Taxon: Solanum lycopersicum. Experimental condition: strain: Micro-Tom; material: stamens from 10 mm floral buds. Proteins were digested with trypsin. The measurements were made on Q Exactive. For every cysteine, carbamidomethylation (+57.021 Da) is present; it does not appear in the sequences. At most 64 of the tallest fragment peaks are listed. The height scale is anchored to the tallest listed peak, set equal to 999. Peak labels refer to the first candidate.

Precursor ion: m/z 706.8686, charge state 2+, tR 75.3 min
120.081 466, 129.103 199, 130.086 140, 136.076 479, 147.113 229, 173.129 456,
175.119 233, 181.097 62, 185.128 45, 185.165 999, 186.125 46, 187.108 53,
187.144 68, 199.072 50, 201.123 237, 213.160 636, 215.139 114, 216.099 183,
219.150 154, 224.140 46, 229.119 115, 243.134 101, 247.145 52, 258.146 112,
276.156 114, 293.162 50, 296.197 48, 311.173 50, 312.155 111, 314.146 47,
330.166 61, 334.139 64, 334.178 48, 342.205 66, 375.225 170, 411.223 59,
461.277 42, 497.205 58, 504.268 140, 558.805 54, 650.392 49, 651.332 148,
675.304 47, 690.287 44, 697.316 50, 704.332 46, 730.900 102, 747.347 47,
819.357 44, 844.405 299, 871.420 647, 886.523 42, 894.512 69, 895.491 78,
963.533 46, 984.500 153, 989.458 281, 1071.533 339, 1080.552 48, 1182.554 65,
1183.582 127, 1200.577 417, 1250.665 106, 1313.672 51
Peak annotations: 120.081 imm F, 129.103 y1-H2O, 130.086 y1-NH3, 136.076 imm Y, 147.113 y1, 173.129 int SL-CO, 185.165 a2, 201.123 int SL, 213.160 b2, 215.139 int LE-CO, 229.119 int EV, 243.134 int LE, 258.146 y2-H2O, 276.156 y2, 312.155 int LES-H2O, 330.166 int LES, 334.139 int GFE, 334.178 int LYG, 342.205 b3, 375.225 y3, 411.223 b4-H2O, 497.205 int YGFE, 504.268 y4, 651.332 y5, 871.420 y7, 984.500 y8, 1071.533 y9, 1182.554 y10-H2O, 1200.577 y10, 1313.672 y11
Likeliest peptide: VLESLYGFEVEK 99%
Modifications: none
Elemental formula: C66H101N13O21
Theoretical neutral mass: 1411.7235 Da
Bond coverage: 10 of 11
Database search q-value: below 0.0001
Taxon: Solanum lycopersicum
Order not shown by the fragments: Y6-G7